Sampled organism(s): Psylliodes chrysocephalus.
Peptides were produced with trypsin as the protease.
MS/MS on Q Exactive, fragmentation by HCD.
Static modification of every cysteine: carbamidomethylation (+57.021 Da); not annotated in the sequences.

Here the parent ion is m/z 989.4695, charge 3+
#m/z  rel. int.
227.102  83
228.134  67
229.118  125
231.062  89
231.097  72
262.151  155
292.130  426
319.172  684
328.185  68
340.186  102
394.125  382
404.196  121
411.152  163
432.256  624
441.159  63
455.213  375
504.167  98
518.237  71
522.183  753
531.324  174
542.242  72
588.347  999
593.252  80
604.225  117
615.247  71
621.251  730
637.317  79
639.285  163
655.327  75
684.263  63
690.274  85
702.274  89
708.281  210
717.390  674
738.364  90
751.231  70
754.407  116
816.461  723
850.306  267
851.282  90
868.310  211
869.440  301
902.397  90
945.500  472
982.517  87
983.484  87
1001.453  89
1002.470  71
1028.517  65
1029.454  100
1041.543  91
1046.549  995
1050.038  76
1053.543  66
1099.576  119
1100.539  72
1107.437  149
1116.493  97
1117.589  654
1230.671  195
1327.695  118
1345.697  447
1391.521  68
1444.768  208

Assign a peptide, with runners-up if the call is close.
DDYQVSCPELDSLVDLATEVEGVLGSR - confident, 99%

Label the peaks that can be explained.
- 588.347: y6
- 1046.549: y10
- 522.183: b4
- 621.251: b5
- 816.461: y8
- 319.172: y3
- 717.390: y7
- 1117.589: y11
- 432.256: y4
- 945.500: y9
- 1345.697: y13
- 292.130: int(YQ)
- 394.125: b3
- 455.213: int(PELD)
- 850.306: b7-H2O
- 868.310: b7
- 708.281: b6
- 1444.768: y14
- 1230.671: y12
- 531.324: y5
- 262.151: y2
- 229.118: int(LD)
- 1099.576: y11-H2O
- 1327.695: y13-H2O
- 604.225: b5-NH3
- 340.186: int(PEL)
- 1041.543: y20-NH3++
- 851.282: b7-NH3
- 231.062: b2
- 690.274: b6-H2O
- 227.102: int(PE)
- 1050.038: y20++
- 655.327: int(PELDSL)
- 231.097: int(TE)
- 328.185: int(LVD)
- 228.134: int(QV)

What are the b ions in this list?
b2, b3, b4, b5, b6 and b7.

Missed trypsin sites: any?
The peptide contains none.

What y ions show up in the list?
y2, y3, y4, y5, y6, y7, y8, y9, y10, y11, y12, y13, y14 and y20.